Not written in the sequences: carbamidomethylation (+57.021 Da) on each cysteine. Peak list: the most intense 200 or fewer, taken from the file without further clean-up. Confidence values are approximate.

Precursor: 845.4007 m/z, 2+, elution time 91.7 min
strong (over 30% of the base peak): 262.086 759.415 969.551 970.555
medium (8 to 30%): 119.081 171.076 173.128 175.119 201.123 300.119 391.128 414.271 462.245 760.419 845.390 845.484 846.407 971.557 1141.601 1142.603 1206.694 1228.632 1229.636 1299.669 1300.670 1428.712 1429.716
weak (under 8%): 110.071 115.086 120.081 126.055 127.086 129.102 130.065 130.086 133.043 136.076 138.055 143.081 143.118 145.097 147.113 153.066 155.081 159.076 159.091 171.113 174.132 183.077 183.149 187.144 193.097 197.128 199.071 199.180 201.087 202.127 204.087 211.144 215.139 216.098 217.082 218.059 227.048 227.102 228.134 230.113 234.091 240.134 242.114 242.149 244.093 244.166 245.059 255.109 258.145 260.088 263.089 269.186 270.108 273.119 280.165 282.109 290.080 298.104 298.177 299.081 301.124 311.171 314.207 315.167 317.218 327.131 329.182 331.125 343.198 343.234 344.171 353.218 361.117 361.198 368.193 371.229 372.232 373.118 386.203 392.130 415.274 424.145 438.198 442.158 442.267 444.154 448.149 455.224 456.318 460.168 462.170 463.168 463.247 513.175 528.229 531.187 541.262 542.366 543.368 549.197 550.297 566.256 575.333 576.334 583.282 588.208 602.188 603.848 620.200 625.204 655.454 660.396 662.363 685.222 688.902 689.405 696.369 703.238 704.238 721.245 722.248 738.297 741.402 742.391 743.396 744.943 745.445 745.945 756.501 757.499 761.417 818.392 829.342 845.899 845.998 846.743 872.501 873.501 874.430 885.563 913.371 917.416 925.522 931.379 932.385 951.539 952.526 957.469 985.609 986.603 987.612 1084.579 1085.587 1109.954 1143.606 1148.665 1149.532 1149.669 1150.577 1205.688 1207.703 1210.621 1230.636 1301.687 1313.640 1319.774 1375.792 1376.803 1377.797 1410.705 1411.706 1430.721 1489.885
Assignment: TCEASGDPIPSITWR 0.99
Chemical formula: C72H112N20O25S
Monoisotopic mass: 1688.7828 Da
Error: +2.4 ppm
Explained intensity: 64%
Cleavages seen: 13 of 14
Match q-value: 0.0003
Protein's organism: Bos taurus
Observed mass: 1688.787 Da
Peptide ends: one end was not made by the enzyme
Fragment matches: 133.043 = imm. C(cam) | 159.076 = int AS | 159.091 = imm. W | 173.128 = int SI-28 | 174.132 = int SI-28 iso1 | 175.119 = y1 | 183.077 = int EA-18 | 183.149 = int PI-28 | 187.144 = int IT-28 | 197.128 = int IT-18 | 201.087 = int EA | 201.123 = int SI | 202.127 = int SI iso1 | 211.144 = int PI | 215.139 = int IT | 216.098 = int ASG | 234.091 = a2 | 260.088 = int SGD | 262.086 = b2 | 263.089 = b2 iso1 | 270.108 = int GDP | 280.165 = int IPS-18 | 290.080 = int CE | 298.177 = int IPS | 331.125 = int ASGD | 344.171 = y2-17 | 361.117 = int CEA | 361.198 = y2 | 373.118 = b3-18 | 391.128 = b3 | 392.130 = b3 iso1 | 444.154 = b4-18 | 448.149 = int CEAS | 462.170 = b4 | 462.245 = y3 | 463.247 = y3 iso1 | 531.187 = b5-18 | 549.197 = b5 | 575.333 = y4 | 576.334 = y4 iso1 | 588.208 = b6-18 | 662.363 = y5 | 703.238 = b7-18 | 704.238 = b7-18 iso1 | 721.245 = b7 | 722.248 = b7 iso1 | 741.402 = y6-18 | 742.391 = y6-17 | 743.396 = y6-17 iso1 | 759.415 = y6 | 760.419 = y6 iso1 | 761.417 = y6 iso2 | 872.501 = y7 | 873.501 = y7 iso1 | 913.371 = b9-18 | 931.379 = b9 | 932.385 = b9 iso1 | 951.539 = y8-18 | 952.526 = y8-17 | 969.551 = y8 | 970.555 = y8 iso1 | 971.557 = y8 iso2 | 1084.579 = y9 | 1085.587 = y9 iso1 | 1141.601 = y10 | 1142.603 = y10 iso1 | 1143.606 = y10 iso2 | 1210.621 = y11-18 | 1228.632 = y11 | 1229.636 = y11 iso1 | 1230.636 = y11 iso2 | 1299.669 = y12 | 1300.670 = y12 iso1 | 1410.705 = y13-18 | 1411.706 = y13-18 iso1 | 1428.712 = y13 | 1429.716 = y13 iso1 | 1430.721 = y13 iso2

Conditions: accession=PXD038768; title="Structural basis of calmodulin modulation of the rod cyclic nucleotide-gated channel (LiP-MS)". The sample material stems from Bos taurus. Rod outer segments in LiP buffer, calmodulin titration, 5 min proteinase K or water, boiled, deoxycholate, TCEP/iodoacetamide, trypsin/Lys-C, C18 cleanup; Easy-nLC 1200 C18 120 min gradient, Orbitrap Exploris 480, 41-window DIA; pooled DDA for library. Sample details: material: rod outer segment membranes. Proteins were subjected to digestion with trypsin. MS/MS on Orbitrap Exploris 480, fragmentation by HCD.